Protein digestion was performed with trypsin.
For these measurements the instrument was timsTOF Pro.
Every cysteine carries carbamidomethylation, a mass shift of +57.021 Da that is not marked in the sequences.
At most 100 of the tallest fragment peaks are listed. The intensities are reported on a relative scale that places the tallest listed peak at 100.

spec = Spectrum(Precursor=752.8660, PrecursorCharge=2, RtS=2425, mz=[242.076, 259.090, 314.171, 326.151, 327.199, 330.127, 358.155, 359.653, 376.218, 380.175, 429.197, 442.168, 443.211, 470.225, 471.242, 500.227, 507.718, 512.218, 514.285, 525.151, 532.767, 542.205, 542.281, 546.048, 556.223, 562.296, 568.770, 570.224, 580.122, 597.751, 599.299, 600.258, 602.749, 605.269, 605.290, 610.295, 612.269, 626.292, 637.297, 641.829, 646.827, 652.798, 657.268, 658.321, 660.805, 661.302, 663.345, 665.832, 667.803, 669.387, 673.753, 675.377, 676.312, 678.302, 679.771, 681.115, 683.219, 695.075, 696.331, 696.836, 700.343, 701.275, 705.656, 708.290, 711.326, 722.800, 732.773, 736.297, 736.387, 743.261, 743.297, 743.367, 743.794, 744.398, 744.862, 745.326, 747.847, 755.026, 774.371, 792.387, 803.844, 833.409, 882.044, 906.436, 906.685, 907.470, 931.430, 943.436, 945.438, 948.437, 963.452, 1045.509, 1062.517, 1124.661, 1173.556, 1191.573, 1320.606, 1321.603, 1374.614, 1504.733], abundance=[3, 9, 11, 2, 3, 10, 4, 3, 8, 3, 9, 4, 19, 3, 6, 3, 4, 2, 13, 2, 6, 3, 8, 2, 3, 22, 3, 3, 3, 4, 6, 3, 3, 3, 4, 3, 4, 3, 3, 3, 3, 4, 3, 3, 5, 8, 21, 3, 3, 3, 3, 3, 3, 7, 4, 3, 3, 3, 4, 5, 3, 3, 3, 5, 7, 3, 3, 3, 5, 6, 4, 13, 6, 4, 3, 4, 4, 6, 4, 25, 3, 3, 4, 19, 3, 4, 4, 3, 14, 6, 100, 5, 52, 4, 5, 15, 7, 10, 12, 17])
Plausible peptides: {"LAEEVGNETWGATK": 0.99}
PTMs: none
Elemental formula: C65H101N17O24
Share of listed intensity explained: 62%
Precursor neutral mass: 1503.717 Da
Marked peaks: {"int(EE)": 259.090, "b3": 314.171, "int(AEE)": 330.127, "y4": 376.218, "int(AEEV)": 429.197, "b4": 443.211, "a5": 514.285, "b5": 542.281, "y5": 562.296, "b6": 599.299, "y12²⁺": 660.805, "y12²⁺ 13C": 661.302, "y6": 663.345, "y13²⁺": 696.331, "y13²⁺ 13C": 696.836, "y7-H2O": 774.371, "y7": 792.387, "y8": 906.436, "b9": 943.436, "y9-H2O": 945.438, "y9": 963.452, "y10": 1062.517, "y11-H2O": 1173.556, "y11": 1191.573, "y12": 1320.606, "y12 13C": 1321.603, "y13-NH3": 1374.614, "precursor": 1504.733}